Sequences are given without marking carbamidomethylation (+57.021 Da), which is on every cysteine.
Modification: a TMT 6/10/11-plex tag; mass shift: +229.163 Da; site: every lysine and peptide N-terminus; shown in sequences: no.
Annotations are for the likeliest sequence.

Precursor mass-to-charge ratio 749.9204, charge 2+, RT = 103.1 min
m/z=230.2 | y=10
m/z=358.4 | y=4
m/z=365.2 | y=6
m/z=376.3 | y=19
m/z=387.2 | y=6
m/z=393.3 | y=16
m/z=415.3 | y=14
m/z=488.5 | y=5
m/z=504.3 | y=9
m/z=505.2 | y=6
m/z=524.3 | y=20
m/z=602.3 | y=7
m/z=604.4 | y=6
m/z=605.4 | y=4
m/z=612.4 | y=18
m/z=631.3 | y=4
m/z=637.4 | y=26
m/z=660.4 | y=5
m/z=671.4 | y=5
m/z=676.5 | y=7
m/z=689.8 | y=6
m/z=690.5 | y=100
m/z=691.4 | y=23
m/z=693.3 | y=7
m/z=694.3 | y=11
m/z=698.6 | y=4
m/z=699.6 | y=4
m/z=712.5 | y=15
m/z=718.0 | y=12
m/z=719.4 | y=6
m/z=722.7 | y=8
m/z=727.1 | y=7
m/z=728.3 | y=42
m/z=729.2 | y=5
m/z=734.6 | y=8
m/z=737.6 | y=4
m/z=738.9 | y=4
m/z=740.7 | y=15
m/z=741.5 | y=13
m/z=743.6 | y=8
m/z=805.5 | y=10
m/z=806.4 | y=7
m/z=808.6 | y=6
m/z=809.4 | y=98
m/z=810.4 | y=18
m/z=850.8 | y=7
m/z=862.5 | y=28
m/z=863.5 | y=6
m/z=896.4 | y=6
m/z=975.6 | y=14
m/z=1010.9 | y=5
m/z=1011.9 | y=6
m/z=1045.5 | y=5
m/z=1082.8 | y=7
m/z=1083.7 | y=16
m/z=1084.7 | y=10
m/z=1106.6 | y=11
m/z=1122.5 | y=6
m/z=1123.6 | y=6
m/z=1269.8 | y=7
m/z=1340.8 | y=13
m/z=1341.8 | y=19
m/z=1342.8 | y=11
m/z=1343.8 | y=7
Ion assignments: {"376.3": "y1", "504.3": "y2", "690.5": "y4", "805.5": "y5", "862.5": "y6", "975.6": "y7", "488.5": "y7 2+", "1106.6": "y8", "393.3": "b1", "524.3": "b2", "637.4": "b3", "694.3": "b4", "809.4": "b5", "896.4": "b6", "1123.6": "b8", "358.4": "y1-H2O", "676.5": "b4-H2O", "365.2": "a1", "740.7": "precursor-H2O 2+", "691.4": "y4 iso1", "810.4": "b5 iso1", "863.5": "y6 iso1"}
Top candidate: YMIGN(deam)SVQK
Confidence in the match: 0.95
Other possibilities: none
Theoretical neutral mass: 1497.8267 Da
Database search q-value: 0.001
Protein match: Erbin (ERBIN, Q96RT1)
Taxon: Homo sapiens
Residues whose order the peaks leave open: none

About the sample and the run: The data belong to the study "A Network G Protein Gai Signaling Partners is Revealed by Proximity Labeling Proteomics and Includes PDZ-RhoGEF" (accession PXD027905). The origin of the sample is Homo sapiens. Proteolytic enzyme: trypsin. The mass spectrometer used was Orbitrap Fusion, with CID as the fragmentation method. Fragment tolerance: 0.5 m/z.